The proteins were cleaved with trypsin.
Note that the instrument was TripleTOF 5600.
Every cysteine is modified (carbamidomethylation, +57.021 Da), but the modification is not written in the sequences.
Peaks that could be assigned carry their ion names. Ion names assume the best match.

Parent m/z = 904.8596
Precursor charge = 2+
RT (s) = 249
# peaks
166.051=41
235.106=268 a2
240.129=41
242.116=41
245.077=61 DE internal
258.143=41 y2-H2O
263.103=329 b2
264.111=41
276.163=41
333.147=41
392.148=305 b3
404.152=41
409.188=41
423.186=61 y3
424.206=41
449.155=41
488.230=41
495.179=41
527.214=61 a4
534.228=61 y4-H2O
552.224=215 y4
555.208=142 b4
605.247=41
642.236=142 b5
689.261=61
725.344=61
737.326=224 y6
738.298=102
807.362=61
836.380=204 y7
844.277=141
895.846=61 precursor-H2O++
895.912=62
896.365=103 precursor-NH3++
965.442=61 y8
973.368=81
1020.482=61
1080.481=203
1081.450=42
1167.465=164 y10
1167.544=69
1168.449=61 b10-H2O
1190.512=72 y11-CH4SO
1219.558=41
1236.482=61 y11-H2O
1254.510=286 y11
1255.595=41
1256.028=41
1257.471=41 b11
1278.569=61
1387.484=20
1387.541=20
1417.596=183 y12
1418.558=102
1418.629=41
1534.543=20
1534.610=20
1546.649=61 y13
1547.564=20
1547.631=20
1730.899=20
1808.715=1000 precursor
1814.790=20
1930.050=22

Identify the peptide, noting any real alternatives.
DFEYSSDEVNAEM[+15.9949]EK
P(correct): 0.99